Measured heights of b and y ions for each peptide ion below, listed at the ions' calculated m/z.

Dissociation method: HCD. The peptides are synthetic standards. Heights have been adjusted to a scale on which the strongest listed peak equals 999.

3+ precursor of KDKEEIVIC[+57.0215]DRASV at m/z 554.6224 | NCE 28
707.314|999[y6] 820.398|729[y7] 421.735|470[b7++] 410.703|400[y7++] 842.462|330[b7]
547.283|260[y5] 743.393|250[b6] 372.200|230[b6++] 729.375|180[b12++] 478.277|150[b8++]
354.161|140[y6++] 919.467|140[y8] 630.309|100[b5] 772.891|80[b13++] 118.086|70[y1]
205.118|70[y2] 460.237|70[y8++] 432.257|50[y4] 767.383|40[y13++] 244.129|30[b2]
501.267|30[b4] 955.546|30[b8] 315.658|20[b5++] 558.292|20[b9++] 693.856|20[b11++]

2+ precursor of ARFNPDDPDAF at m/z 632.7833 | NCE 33
816.363|999[b7] 1028.443|440[b9] 166.086|380[y1] 489.257|360[b4] 701.337|220[b6]
237.123|180[y2] 449.203|130[y4] 1099.480|130[b10] 408.685|50[b7++] 228.146|40[b2]
375.214|30[b3] 776.310|30[y7] 351.172|20[b6++] 457.212|20[b8++] 550.244|20[b10++]
586.310|20[b5]

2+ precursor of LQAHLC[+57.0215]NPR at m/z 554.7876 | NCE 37
867.425|999[y7] 659.329|989[y5] 546.245|659[y4] 398.698|649[y6++] 796.388|619[y6]
242.150|420[b2] 434.216|260[y7++] 272.172|210[y2] 313.187|100[b3] 386.215|100[y3]
450.246|100[b4] 175.119|70[y1] 498.246|70[y8++] 995.484|60[y8] 563.330|20[b5]
837.404|20[b7]

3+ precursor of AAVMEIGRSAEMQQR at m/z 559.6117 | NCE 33
718.343|999[y12++] 652.822|619[y11++] 767.877|420[y13++] 588.301|350[y10++] 143.081|130[b2]
531.759|130[y9++] 242.150|120[b3] 175.119|80[y1] 803.395|80[y14++] 562.277|60[y4]
691.319|30[y5] 849.388|30[y7] 303.178|20[y2] 431.236|20[y3] 502.233|20[b5]
503.248|20[y8++] 762.356|20[y6] 373.190|10[b4]

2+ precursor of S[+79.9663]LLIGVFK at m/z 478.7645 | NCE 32
563.355|999[y5] 450.271|659[y4] 676.439|659[y6] 294.181|559[y2] 147.113|240[y1]
394.174|140[b3] 789.523|90[y7] 281.090|80[b2] 393.250|80[y3]

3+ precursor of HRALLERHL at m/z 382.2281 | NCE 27
438.762|999[b7++] 507.291|908[b8++] 554.305|726[y4] 478.288|454[b4] 239.648|363[b4++]
667.389|363[y5] 132.102|272[y1] 425.262|272[y3] 504.309|272[y8++] 183.106|182[b3++]
269.161|182[y2] 296.190|182[b5++] 334.198|182[y5++] 147.587|91[b2++] 294.167|91[b2]
360.711|91[b6++] 365.204|91[b3]

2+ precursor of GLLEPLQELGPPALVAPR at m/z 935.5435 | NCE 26
729.427|999[y14++] 877.525|669[y9] 820.504|589[y8] 1457.848|310[y14] 990.609|280[y10]
343.209|250[y3] 993.562|230[b9] 1119.652|230[y11] 1050.583|220[b10] 272.172|190[y2]
284.197|150[b3] 793.949|150[y15++] 880.477|150[b8] 413.239|140[b4] 1247.711|110[y12]
751.435|100[b7] 1527.878|70[b15] 555.361|60[y5] 623.376|60[b6] 442.277|50[y4]
723.451|50[y7] 624.359|40[y12++] 510.292|30[b5] 850.491|30[y16++] 1360.795|30[y13]
1598.915|30[b16] 171.113|20[b2] 1315.726|20[b13] 1428.810|20[b14] 1586.890|20[y15]

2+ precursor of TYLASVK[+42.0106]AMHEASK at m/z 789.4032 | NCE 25
657.348|999[y12++] 1129.567|859[y10] 943.467|729[y8] 265.118|619[b2] 1200.604|599[y11]
600.806|519[y11++] 378.202|509[b3] 773.361|390[y7] 1313.688|330[y12] 571.283|300[y5]
1042.535|270[y9] 434.225|150[y4] 702.324|150[y6] 147.113|140[y1] 234.145|120[y2]
738.879|100[y13++] 1344.662|100[b12] 449.239|80[b4] 565.287|80[y10++]

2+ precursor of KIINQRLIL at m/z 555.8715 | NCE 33
869.557|999[y7] 756.473|410[y6] 982.641|390[y8] 490.324|150[b8++] 433.782|100[b7++]
242.186|80[b2] 642.430|80[y5] 377.240|50[b6++] 355.270|40[b3] 514.371|30[y4]
866.557|30[b7] 132.102|20[y1] 245.186|20[y2] 753.473|20[b6]

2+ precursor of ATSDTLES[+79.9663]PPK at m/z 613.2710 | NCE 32
341.218|999[y3] 1053.450|549[y9] 173.092|480[b2] 982.377|480[b9] 147.113|360[y1]
851.391|330[y7] 966.418|290[y8] 750.343|250[y6] 637.259|200[y5] 508.217|170[y4]
244.166|100[y2] 375.151|50[b4] 476.199|50[b5] 527.229|50[y9++] 426.199|30[y7++]

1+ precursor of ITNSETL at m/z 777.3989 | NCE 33
215.139|999[b2] 545.257|519[b5] 416.214|480[b4] 233.150|460[y2] 329.182|440[b3]
646.304|370[b6] 132.102|160[y1]

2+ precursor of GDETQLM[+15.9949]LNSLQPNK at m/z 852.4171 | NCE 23
358.208|999[y3] 1060.546|260[y9] 1346.626|230[b12] 1173.630|200[y10] 913.510|190[y8]
800.426|180[y7] 486.267|140[y4] 686.383|100[y6] 644.289|90[b6] 531.205|80[b5]
403.146|70[b4] 791.324|70[b7] 904.408|70[b8] 1218.567|70[b11] 1301.688|70[y11]
701.872|60[y12++] 147.113|50[y1] 302.098|40[b3] 651.348|40[y11++] 261.156|30[y2]
599.351|30[y5] 1018.451|30[b9] 1105.483|30[b10] 173.056|20[b2] 766.393|20[y13++]
1402.736|20[y12] 1557.721|10[b14]

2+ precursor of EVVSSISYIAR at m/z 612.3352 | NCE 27
896.484|999[y8] 609.336|689[y5] 995.552|609[y9] 229.118|599[b2] 809.452|440[y7]
722.420|310[y6] 522.303|160[y4] 328.187|120[b3] 246.156|80[y2] 359.240|80[y3]
498.280|50[y9++] 175.119|40[y1] 415.219|30[b4] 361.713|20[y6++] 448.745|20[y8++]
502.251|10[b5]